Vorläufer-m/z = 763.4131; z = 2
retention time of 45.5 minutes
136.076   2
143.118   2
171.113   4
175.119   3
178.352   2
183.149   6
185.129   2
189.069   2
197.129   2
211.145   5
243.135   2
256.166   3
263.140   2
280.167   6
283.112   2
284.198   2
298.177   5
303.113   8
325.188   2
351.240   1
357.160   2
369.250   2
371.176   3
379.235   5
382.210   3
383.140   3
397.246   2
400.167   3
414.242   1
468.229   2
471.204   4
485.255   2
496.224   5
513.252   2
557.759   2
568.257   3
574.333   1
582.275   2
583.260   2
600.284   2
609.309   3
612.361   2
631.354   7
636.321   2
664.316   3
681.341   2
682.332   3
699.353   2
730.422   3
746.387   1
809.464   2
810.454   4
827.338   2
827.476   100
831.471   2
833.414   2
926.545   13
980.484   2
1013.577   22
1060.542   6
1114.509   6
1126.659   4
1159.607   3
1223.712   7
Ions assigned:
y_1 +R	175.119
y_6	574.333
y_7 +G	631.354
y_8 +V	730.422
y_9 +P	827.476
y_9++	414.242
y_10 +V	926.545
y_11 +S	1013.577
y_12 +L	1126.659
y_13 +P	1223.712
y_13++	612.361
b_2 +MG	189.069
b_3 +N	303.113
b_4 +P	400.167
b_5 +L	513.252
b_6 +S	600.284
b_7 +V	699.353
y_9-H2O	809.464
y_9-NH3	810.454
b_4-NH3	383.140
b_5-NH3	496.224
b_6-H2O	582.275
b_6-NH3	583.260
b_7-H2O	681.341
a_5	485.255
internal LG-CO	143.118
internal LG	171.113
internal PL-CO	183.149
internal VP	197.129
internal PL	211.145
internal PLS-H2O	280.167
internal PLS	298.177
internal NPL	325.188
internal GNPL	382.210
internal PLSV	397.246
Plausible peptides:
* MGNPLSVPVGGATLGR (firm, 99%)
Mods: none; Chemical formula: C65H112N20O20S; Calculated monoisotopic mass: 1524.8082 Da; Error: +2.2 ppm; Explained intensity: 77%; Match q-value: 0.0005; Observed mass: 1524.812 Da; Order not fixed by the main ion series: M1-G2, G11-G15

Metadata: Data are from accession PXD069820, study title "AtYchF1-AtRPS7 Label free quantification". Sample: Arabidopsis thaliana. Experimental condition: material: whole seedlings; time: 11 days old. Enzymatic digestion was performed using trypsin. Spectra were recorded on Orbitrap Fusion Lumos using HCD fragmentation.